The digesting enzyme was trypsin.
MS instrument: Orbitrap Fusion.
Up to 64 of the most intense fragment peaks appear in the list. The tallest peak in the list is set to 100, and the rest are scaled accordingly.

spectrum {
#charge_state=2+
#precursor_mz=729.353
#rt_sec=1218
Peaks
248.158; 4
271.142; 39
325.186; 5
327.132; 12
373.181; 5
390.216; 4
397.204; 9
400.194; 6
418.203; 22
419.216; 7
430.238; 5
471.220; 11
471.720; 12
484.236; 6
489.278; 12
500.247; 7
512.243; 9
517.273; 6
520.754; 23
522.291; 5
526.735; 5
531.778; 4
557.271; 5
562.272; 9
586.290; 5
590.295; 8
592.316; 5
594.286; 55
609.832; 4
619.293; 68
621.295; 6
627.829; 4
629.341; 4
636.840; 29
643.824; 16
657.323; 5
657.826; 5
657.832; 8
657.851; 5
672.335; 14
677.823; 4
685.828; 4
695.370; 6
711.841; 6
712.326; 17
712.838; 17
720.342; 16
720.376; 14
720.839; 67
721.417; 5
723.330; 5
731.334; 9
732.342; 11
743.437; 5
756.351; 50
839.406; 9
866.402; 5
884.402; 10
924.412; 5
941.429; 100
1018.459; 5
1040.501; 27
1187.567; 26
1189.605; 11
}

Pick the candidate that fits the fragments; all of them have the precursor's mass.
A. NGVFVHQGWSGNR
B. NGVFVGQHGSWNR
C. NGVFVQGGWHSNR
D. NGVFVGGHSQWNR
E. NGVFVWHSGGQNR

NGVFVGQHGSWNR, choice B. Matched b and y ions stand at 13 for A, 16 for B, 12 for C, 12 for D and 11 for E.

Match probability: 99%
Assigned peaks: 941.429: y8, 619.293: y5, 720.839: precursor-NH3++, 594.286: y10++, 756.351: y6, 271.142: b3, 1040.501: y9, 1187.567: y10, 520.754: y9++, 418.203: b4, 720.342: precursor-H2O++, 643.824: y11++, 672.335: y12++, 489.278: a5, 471.720: y8++ isotope, 471.220: y8++, 884.402: y7, 839.406: b8, 512.243: y9-NH3++, 562.272: y4, 500.247: b5-NH3, 400.194: b4-H2O, 517.273: b5, 557.271: b6-NH3, 866.402: y7-H2O, 924.412: y8-NH3